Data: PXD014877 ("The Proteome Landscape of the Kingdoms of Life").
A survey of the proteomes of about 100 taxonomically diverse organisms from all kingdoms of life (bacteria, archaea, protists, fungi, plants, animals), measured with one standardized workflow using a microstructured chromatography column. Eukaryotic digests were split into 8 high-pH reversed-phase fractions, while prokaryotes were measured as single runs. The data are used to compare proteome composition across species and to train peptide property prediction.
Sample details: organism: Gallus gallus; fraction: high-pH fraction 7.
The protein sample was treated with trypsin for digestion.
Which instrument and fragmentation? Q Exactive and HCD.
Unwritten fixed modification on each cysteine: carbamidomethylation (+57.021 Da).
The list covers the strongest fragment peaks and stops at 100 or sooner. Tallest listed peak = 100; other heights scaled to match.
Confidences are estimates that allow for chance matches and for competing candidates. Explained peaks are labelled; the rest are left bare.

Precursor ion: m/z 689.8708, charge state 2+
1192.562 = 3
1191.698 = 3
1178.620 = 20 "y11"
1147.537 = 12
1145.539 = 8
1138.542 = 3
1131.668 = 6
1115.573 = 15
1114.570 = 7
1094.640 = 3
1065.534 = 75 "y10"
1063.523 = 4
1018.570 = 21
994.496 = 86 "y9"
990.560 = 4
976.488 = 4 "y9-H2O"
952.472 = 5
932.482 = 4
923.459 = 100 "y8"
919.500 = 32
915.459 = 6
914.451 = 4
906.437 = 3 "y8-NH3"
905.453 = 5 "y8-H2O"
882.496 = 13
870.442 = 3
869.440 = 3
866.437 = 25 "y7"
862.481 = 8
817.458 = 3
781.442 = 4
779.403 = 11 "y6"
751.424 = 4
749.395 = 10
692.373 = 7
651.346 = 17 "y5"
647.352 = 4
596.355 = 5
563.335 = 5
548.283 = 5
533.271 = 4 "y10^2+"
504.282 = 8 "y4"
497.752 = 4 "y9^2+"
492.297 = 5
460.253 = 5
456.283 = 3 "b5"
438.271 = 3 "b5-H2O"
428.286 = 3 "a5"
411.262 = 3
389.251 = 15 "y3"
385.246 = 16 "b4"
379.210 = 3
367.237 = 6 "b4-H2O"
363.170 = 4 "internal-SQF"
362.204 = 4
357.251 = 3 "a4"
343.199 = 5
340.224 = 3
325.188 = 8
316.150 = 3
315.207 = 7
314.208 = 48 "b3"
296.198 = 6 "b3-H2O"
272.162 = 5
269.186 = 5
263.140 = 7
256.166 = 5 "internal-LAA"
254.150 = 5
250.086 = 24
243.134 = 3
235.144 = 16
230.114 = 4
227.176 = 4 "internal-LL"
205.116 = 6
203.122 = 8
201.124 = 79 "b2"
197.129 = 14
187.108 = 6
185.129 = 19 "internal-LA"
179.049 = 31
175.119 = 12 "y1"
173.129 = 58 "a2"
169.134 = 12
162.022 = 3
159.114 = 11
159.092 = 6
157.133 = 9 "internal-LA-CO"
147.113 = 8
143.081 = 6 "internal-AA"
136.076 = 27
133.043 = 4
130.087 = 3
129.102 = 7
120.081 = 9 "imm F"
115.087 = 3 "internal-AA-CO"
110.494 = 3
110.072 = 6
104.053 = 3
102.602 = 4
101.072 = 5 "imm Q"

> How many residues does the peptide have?
13 residues in total.

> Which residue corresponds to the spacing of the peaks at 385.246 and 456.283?
Here the gap is 71.037, a match for alanine (A) with its residue mass of 71.037.

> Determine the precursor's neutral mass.
1377.727 Da, from (m/z − 1.00728) × 2.

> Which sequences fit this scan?
SLLAAGSQFDTLR (confident, 99%)

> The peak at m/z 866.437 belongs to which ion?
Assignment for m/z 866.437: y7, i.e. the last 7 residues (SQFDTLR), charge 1+.